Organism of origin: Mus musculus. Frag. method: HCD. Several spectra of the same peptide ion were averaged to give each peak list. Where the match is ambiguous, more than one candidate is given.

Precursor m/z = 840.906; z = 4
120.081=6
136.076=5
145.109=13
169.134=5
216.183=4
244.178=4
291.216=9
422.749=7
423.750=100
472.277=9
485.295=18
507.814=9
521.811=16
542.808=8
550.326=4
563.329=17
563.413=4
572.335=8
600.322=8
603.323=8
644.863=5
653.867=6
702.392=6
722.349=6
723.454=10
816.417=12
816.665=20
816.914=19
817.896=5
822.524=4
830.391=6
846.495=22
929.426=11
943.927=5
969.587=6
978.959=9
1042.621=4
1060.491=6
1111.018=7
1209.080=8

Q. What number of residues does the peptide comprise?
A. The peptide is 23 residues long.

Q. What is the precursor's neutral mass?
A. Neutral mass = 4 × (m/z − 1.00728) = 3359.595 Da.

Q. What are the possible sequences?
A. [iTRAQ4plex]-VSQK[iTRAQ4plex]DPVTYVS[Phospho]ETDEDDDFVC[Carbamidomethyl]K[iTRAQ4plex]K[iTRAQ4plex]
Reliability: high
Close rivals: [iTRAQ4plex]-VSQK[iTRAQ4plex]DPVTYVSET[Phospho]DEDDDFVC[Carbamidomethyl]K[iTRAQ4plex]K[iTRAQ4plex] (very low)
The doubt is over which residue is modified.

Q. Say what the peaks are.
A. b5^2 = 423.750, b5 = 846.495, parent-H3PO4^4+i = 816.665, parent-H3PO4^4+2i = 816.914, y5^2 = 485.295, b8-H2O^2 = 563.329, b7^2 = 521.811, cleaved tag = 145.109, parent-H3PO4^4 = 816.417, y13-H3PO4^2 = 929.426, b6^2 = 472.277, y14-H3PO4^2 = 978.959, y1 = 291.216, y6^2 = 542.808, y18-H3PO4^2 = 1209.080, internal SQK[iTRAQ4plex]D = 603.323, b8^2 = 572.335, y7^2 = 600.322, y16-H3PO4^2 = 1111.018, y15-H3PO4^2 = 1060.491, y5 = 969.587, b9^2 = 653.867, immonium F = 120.081, y11^2 = 830.391, y9^2 = 722.349, b9-H2O^2 = 644.863, immonium Y = 136.076, a1 = 216.183, b1 = 244.178, y2 = 563.413, b7 = 1042.621

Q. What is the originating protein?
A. Replication factor C subunit 1 (Rfc1, P35601), residues 97 to 119.